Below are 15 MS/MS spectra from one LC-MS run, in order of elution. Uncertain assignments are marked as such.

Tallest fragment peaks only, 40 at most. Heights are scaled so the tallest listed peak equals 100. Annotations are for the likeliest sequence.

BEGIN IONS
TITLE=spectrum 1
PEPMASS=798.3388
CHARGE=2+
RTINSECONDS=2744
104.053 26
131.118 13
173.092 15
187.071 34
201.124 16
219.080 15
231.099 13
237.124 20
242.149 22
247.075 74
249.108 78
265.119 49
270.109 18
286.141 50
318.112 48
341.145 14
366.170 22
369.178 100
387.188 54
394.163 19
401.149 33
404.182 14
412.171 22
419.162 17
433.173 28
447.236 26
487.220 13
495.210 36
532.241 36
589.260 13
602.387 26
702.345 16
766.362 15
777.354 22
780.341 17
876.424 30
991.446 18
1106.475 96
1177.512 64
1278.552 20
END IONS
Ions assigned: {"imm M": 104.053, "int(AT)": 173.092, "int(DA)": 187.071, "int(VT)": 201.124, "a2": 219.080, "b2": 247.075, "b3": 318.112, "b4-H2O": 401.149, "b4": 419.162, "y3": 447.236, "y8-H2O(2+)": 487.220, "y10(2+)": 589.260, "y6": 777.354, "y7": 876.424, "y8": 991.446, "y9": 1106.475, "y10": 1177.512, "y11": 1278.552}
ID: MDATAN[+0.9840]DVTNDHYK
Confidence: 99%
Alternative assignments: none
Modified residues: deamidation on N6
Error: +3.8 ppm

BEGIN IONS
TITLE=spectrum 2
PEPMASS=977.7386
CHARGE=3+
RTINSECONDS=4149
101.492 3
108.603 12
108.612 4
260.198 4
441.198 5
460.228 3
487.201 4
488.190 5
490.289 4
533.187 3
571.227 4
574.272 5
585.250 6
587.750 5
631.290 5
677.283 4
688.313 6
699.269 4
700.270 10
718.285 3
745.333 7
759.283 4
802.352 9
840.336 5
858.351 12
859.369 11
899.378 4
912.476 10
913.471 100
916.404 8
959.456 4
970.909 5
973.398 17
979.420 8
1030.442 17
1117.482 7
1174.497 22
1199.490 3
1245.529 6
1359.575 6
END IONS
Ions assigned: {"int(PEVD)": 441.198, "y6": 460.228, "b6": 533.187, "y8": 574.272, "y18(2+)": 587.750, "y9": 631.290, "y10": 688.313, "y11": 745.333, "b8": 759.283, "y12": 802.352, "b9-H2O": 840.336, "b9": 858.351, "y13": 859.369, "y14-NH3": 899.378, "y14": 916.404, "y26-NH3(2+)": 970.909, "y26(2+)": 979.420, "y16": 1030.442, "y17": 1117.482, "y18": 1174.497, "b12": 1199.490, "y19": 1245.529, "y20": 1359.575}
ID: ASDDSGPEVDPETAAENAGSGGGGGGGGGGGGGGGR as its M+1 isotope
Confidence: 99%
Alternative assignments: none
Modified residues: none
Source protein: RING-type E3 ubiquitin transferase (A0A8V0X9J9)
Taxon: Gallus gallus

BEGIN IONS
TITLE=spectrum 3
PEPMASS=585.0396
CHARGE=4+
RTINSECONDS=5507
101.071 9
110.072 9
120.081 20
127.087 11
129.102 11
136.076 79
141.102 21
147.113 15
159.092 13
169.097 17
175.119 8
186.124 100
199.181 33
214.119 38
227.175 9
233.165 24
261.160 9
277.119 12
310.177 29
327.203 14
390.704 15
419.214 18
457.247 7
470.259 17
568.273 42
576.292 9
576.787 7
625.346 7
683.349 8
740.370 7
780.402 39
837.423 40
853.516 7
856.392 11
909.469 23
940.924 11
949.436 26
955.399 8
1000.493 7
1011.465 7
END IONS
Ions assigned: {"imm Q": 101.071, "imm H": 110.072, "y1-H2O": 129.102, "imm Y": 136.076, "y1": 147.113, "imm W": 159.092, "a2": 186.124, "int(II-CO)": 199.181, "b2": 214.119, "int(II)": 227.175, "b3-NH3": 310.177, "b3": 327.203, "y7(2+)": 419.214, "y5": 625.346, "y6": 740.370, "b7-NH3": 780.402, "y7": 837.423, "y15(2+)": 856.392, "y16-NH3(2+)": 940.924, "y16(2+)": 949.436, "y8": 1000.493}
ID: NVIIWGNHSSTQYPDVNH[+57.0215]AK
Confidence: 35%
Alternative assignments: none

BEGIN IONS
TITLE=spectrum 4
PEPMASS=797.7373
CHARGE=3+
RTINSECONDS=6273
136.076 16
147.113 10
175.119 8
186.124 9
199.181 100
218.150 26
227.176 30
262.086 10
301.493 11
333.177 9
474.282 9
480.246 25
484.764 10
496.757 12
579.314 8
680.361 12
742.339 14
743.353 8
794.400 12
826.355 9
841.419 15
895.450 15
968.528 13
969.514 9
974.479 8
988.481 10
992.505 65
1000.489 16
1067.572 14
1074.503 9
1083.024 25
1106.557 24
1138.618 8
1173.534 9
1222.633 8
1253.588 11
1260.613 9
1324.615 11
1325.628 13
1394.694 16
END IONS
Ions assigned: {"y1": 147.113, "a2": 199.181, "y2": 218.150, "b2": 227.176, "int(M[+15.9949]N)": 262.086, "y3": 333.177, "y4": 480.246, "b9(2+)": 484.764, "y9(2+)": 496.757, "y5": 579.314, "y6": 680.361, "y7": 794.400, "y8": 895.450, "b9": 968.528, "y9-H2O": 974.479, "y18-NH3(2+)": 988.481, "y9": 992.505, "b10": 1067.572, "y20-NH3(2+)": 1074.503, "y20(2+)": 1083.024, "y10": 1106.557, "b11": 1138.618, "y11": 1253.588, "y12": 1324.615, "y12 M+1": 1325.628}
ID: LIGDAAK[+57.0215]NQVAM[+15.9949]NPTNTVFDAK
Confidence: 65%
Alternative assignments: none

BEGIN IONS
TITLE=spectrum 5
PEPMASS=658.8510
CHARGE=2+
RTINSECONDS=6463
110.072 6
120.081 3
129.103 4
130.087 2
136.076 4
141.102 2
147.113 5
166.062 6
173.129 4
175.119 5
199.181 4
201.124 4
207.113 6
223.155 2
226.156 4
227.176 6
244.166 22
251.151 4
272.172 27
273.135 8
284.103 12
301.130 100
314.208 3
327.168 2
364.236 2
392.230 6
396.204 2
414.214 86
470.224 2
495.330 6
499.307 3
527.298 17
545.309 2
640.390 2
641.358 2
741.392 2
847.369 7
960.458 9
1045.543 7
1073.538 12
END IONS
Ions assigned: {"y1-H2O": 129.103, "y1-NH3": 130.087, "y1": 147.113, "y2-H2O": 226.156, "y2": 244.166, "b7": 847.369, "b8": 960.458, "a9": 1045.543, "b9": 1073.538}
ID: GRDW[+3.9949]NVDLIPK
Confidence: 35%
Alternative assignments: none

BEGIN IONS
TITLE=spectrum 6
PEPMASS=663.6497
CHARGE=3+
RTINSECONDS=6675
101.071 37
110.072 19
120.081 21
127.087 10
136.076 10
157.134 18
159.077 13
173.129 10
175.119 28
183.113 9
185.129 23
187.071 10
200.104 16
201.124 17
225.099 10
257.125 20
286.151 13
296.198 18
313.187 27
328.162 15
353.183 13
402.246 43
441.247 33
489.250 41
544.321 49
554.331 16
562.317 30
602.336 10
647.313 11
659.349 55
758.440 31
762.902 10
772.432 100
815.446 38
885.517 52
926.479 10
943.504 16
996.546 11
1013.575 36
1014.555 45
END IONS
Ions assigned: none
ID: none found

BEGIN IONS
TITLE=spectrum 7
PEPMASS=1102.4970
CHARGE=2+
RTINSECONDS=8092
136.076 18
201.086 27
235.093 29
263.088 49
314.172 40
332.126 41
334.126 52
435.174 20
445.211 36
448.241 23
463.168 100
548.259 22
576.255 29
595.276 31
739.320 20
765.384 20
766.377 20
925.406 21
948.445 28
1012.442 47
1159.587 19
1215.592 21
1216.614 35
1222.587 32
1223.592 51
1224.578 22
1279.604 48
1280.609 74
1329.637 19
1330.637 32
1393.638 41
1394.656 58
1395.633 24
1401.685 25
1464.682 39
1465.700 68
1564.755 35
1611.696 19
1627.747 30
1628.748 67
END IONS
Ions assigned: {"imm Y": 136.076, "int(AE)": 201.086, "a2": 235.093, "b2": 263.088, "int(AEI)": 314.172, "int(MAE)": 332.126, "b3": 334.126, "a4": 435.174, "int(MAEI)": 445.211, "y4": 448.241, "b4": 463.168, "a5": 548.259, "b5": 576.255, "y5": 595.276, "b6": 739.320, "y7": 765.384, "y8": 925.406, "y9-CH4SO": 948.445, "y9": 1012.442, "y11": 1222.587, "y11 M+1": 1223.592, "y12": 1279.604, "y12 M+1": 1280.609, "y13": 1393.638, "y14": 1464.682, "y15": 1627.747, "y15 M+1": 1628.748}
ID: MMAEIYANGPISC[+57.0215]GIM[+15.9949]ATEK as its M+1 isotope
Confidence: 99%
Alternative assignments: none
Modified residues: carbamidomethylation on C13 and oxidation on M16

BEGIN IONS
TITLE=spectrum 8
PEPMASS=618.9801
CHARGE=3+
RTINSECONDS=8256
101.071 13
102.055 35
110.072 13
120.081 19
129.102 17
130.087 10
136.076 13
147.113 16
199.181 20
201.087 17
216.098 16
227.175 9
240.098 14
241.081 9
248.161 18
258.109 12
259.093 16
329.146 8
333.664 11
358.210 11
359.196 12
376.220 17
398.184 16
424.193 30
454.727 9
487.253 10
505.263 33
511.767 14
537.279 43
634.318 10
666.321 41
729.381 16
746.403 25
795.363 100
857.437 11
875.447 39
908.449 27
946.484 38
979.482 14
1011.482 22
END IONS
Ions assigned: {"imm Q": 101.071, "imm E": 102.055, "imm H": 110.072, "y1-H2O": 129.102, "y1-NH3": 130.087, "y1": 147.113, "int(AE)": 201.087, "int(SQ)": 216.098, "int(EQ-H2O)": 240.098, "int(EE-H2O)": 241.081, "y2": 248.161, "int(EQ)": 258.109, "int(EE)": 259.093, "int(AEQ)": 329.146, "b6(2+)": 333.664, "y3-H2O": 358.210, "y3-NH3": 359.196, "y3": 376.220, "b7(2+)": 398.184, "b4": 424.193, "b8(2+)": 454.727, "y4-H2O": 487.253, "y4": 505.263, "b5": 537.279, "b6": 666.321, "y6-NH3": 729.381, "y6": 746.403, "b7": 795.363, "y7-H2O": 857.437, "y7": 875.447, "b8": 908.449, "y8": 946.484, "b9": 979.482}
ID: HSQAIEELAEQLEQTK as its M+1 isotope
Confidence: 99%
Alternative assignments: none
Modified residues: none
Source protein: Myosin-9 (MYH9, P14105)
Taxon: Gallus gallus

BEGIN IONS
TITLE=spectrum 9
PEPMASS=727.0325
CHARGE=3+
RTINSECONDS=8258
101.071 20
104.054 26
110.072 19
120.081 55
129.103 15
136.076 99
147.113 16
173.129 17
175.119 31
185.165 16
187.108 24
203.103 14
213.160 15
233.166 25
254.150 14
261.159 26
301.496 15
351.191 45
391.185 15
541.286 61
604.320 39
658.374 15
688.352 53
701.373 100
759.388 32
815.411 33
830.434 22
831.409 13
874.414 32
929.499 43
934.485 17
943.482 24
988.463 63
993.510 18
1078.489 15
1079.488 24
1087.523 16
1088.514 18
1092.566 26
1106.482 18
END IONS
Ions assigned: {"imm H": 110.072, "imm F": 120.081, "imm Y": 136.076, "y1": 175.119, "b3-H2O": 254.150, "y5": 541.286, "b6": 658.374, "y6": 688.352, "y7": 759.388, "b8": 830.434, "y8": 874.414, "b9": 929.499, "y9": 988.463, "y10": 1087.523, "b10": 1092.566}
ID: ASLSK[+58.0055]LGDVYVNDAFGTAHR
Confidence: 70%
Alternative assignments: none

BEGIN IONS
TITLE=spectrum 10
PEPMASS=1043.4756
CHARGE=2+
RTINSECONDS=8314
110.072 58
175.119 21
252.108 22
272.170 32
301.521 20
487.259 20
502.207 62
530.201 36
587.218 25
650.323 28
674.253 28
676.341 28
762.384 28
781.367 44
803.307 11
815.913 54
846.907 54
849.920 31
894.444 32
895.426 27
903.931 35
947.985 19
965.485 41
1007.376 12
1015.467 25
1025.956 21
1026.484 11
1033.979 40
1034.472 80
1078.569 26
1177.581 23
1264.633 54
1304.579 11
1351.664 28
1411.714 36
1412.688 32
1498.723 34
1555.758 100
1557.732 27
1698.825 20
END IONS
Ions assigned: {"imm H": 110.072, "y1": 175.119, "int(NH)": 252.108, "y2": 272.170, "y4": 487.259, "a4": 502.207, "b4": 530.201, "b5": 587.218, "y5": 650.323, "b6": 674.253, "y6": 781.367, "b7-H2O": 803.307, "y15(2+)": 846.907, "y7": 894.444, "y16-NH3(2+)": 895.426, "y16(2+)": 903.931, "y8": 965.485, "b9": 1007.376, "p-H2O(2+)": 1033.979, "p-NH3(2+)": 1034.472, "y9": 1078.569, "y11": 1264.633, "b12": 1304.579, "y12": 1411.714, "y13": 1498.723, "y14": 1555.758}
ID: YDNHGSFGELALMYNTPR as its M+1 isotope
Confidence: 99%
Alternative assignments: none
Modified residues: none

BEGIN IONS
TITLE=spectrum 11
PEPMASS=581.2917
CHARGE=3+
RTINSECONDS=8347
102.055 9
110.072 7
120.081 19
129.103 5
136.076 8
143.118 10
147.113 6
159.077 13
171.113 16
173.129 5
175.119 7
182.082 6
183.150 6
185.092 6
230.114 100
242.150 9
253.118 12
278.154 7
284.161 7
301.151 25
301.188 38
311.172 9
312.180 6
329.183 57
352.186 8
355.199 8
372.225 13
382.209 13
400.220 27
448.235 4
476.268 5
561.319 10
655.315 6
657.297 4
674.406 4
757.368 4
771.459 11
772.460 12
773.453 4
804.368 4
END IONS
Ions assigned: {"imm E": 102.055, "imm F": 120.081, "y1": 175.119, "y3": 448.235, "y4": 561.319, "y5": 674.406, "y6": 771.459, "y6 M+1": 772.460}
ID: FM[+15.9949]TDTINEPILLC[+57.0215]R as its M+3 isotope
Confidence: 80%
Alternative assignments: none

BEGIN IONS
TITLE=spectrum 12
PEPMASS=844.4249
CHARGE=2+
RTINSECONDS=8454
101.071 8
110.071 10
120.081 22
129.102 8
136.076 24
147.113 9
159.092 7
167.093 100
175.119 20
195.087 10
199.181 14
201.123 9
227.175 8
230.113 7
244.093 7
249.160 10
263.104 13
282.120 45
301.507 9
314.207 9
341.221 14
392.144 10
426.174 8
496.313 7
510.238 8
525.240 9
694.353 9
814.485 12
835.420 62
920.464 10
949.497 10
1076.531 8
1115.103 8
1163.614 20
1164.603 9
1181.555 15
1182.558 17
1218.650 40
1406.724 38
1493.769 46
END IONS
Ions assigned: {"imm H": 110.071, "imm F": 120.081, "a1": 167.093, "y1": 175.119, "int(FD)": 263.104, "b2": 282.120, "int(FDE)": 392.144, "b4": 426.174, "b5": 525.240, "y7": 814.485, "p-H2O(2+)": 835.420, "y10": 1163.614, "y13": 1406.724, "y14": 1493.769}
ID: H[+57.0215]SGSVSFDEIVNIAR
Confidence: 40%
Alternative assignments: none

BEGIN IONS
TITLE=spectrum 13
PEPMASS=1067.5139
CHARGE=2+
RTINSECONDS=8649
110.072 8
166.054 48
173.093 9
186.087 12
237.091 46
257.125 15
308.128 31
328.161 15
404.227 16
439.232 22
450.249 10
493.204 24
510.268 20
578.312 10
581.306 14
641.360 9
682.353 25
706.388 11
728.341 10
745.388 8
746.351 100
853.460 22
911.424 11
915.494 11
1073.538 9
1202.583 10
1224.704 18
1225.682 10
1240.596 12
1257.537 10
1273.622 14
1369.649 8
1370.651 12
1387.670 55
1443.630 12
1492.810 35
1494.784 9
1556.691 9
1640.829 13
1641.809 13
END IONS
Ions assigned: {"imm H": 110.072, "y4": 404.227, "b4": 450.249, "b5": 578.312, "y16(2+)": 911.424, "y11": 1257.537, "y13": 1443.630}
ID: NVVHQLSVSLEDMYN[+0.9840]GATR
Confidence: 65%
Alternative assignments: none

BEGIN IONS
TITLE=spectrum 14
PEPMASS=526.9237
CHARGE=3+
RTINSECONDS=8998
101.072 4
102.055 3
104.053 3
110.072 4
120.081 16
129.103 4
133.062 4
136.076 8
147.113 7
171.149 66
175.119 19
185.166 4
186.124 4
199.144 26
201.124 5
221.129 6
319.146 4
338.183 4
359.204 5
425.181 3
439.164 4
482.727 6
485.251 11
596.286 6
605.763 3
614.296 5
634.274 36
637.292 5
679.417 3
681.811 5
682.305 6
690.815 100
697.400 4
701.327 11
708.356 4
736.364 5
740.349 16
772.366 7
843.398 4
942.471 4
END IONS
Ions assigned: {"imm E": 102.055, "imm M": 104.053, "imm F": 120.081, "imm Y": 136.076, "a2": 171.149, "y1": 175.119, "b2": 199.144, "y2": 338.183, "int(IGMD[+21.9819])": 439.164, "y3": 485.251, "y4-H2O": 596.286, "y10(2+)": 605.763, "y4": 614.296, "y11(2+)": 634.274, "y12-H2O(2+)": 681.811, "y12-NH3(2+)": 682.305, "y12(2+)": 690.815, "y5": 701.327, "b7": 736.364, "y13(2+)": 740.349, "y6": 772.366, "y7": 843.398, "y8": 942.471}
ID: VVIGMDVAASEFYR and a sodium ion in place of a proton (+21.982 Da), position not fixed by the fragments
Confidence: 90%
Alternative assignments: none

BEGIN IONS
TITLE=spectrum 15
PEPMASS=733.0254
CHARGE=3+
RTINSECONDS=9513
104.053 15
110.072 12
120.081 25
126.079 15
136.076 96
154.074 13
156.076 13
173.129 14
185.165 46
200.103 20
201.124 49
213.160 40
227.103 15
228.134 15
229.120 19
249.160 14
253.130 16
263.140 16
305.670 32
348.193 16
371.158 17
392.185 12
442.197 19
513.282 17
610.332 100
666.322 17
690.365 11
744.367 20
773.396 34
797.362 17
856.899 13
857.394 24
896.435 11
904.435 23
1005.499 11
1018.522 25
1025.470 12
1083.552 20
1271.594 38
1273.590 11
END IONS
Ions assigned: {"imm M": 104.053, "imm Y": 136.076, "int(VL-CO)": 185.165, "a2": 201.124, "int(VL)": 213.160, "b2": 229.120, "y6(2+)": 305.670, "int(LYA)": 348.193, "b3": 392.185, "y5": 513.282, "y6": 610.332, "y7": 773.396, "y8": 904.435, "y9": 1005.499}
ID: DLYANTVLSGGTTMYPGIAD[-18.0106]R
Confidence: 20%
Alternative assignments: DLYANTVLSGGTTMYPGLAD[-18.0106]R [20%]

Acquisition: The peptides come from proteins digested with trypsin. Run on Q Exactive, fragmented with HCD.